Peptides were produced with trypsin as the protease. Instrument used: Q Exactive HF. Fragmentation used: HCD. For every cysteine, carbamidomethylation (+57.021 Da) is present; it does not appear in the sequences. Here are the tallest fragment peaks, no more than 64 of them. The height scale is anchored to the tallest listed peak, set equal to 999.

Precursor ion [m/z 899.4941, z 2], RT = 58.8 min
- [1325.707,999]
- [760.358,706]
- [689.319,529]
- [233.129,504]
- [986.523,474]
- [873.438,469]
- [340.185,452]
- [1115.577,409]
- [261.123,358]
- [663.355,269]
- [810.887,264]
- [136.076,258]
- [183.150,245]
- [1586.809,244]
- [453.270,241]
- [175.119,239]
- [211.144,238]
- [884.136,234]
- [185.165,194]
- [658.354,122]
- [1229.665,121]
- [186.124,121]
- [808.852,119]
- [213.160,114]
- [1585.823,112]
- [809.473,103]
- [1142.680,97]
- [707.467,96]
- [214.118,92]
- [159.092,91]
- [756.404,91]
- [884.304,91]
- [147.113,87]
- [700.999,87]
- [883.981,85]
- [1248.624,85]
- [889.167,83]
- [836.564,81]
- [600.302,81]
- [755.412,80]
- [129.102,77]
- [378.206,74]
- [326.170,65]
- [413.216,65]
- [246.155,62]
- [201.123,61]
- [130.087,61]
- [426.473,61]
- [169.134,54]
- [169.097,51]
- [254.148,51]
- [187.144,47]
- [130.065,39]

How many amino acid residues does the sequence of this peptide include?
Its length is 16 residues.

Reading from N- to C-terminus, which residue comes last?
Arginine, R.

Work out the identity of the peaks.
175.119 = y1 +R, 246.155 = y2 +A, 689.319 = y6, 760.358 = y7 +A, 873.438 = y8 +I, 986.523 = y9 +I, 1115.577 = y10 +E, 1325.707 = y12 +PI, 663.355 = y12++, 1585.823 = y14 +PY, 213.160 = b2 +VI, 185.165 = a2, 183.150 = internal-IP-CO, 211.144 = internal-IP, 233.129 = internal-PY-CO, 261.123 = internal-PY, 340.185 = internal-PIE, 453.270 = internal-PIEI, 600.302 = internal-PYPIE, 136.076 = imm. Y

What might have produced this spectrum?
1. VIPYPIEIIAGQEEAR (prob. 99%)

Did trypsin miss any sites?
Count: 0.

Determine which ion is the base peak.
Identity of m/z 1325.707: y12 - the last 12 residues (PIEIIAGQEEAR), charge 1+.

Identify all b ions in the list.
b2.

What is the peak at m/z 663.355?
You are looking at y12++ at m/z 663.355, which corresponds to the last 12 residues (PIEIIAGQEEAR), charge 2+.